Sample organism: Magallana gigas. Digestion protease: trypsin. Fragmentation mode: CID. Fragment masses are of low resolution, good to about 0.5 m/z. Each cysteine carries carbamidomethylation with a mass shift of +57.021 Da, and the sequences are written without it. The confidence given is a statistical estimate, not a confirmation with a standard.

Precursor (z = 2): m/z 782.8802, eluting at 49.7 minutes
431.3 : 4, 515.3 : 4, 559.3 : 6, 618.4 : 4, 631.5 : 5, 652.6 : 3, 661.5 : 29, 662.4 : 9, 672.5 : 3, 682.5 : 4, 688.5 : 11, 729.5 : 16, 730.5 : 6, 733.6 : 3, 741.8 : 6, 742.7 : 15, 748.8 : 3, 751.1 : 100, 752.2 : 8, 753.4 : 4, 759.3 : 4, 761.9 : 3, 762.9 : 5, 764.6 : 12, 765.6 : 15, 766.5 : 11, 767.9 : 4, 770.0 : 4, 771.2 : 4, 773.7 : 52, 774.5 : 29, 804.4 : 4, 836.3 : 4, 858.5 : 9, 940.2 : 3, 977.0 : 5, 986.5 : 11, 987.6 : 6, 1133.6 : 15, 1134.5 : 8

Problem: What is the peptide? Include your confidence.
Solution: (+42.01)-M(+15.99)NKFQEGLQQQR
ID confidence: 99%

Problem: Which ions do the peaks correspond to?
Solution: 431.3 -> y3, 559.3 -> y4, 631.5 -> y10 2+, 672.5 -> y5, 688.5 -> y11 2+, 729.5 -> y6, 730.5 -> y6 M+1, 773.7 -> p-H2O 2+, 836.3 -> b6, 858.5 -> y7, 986.5 -> y8, 987.6 -> y8 M+1, 1133.6 -> y9

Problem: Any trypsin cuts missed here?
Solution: 1 missed, following K3.

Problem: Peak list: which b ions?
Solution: b6.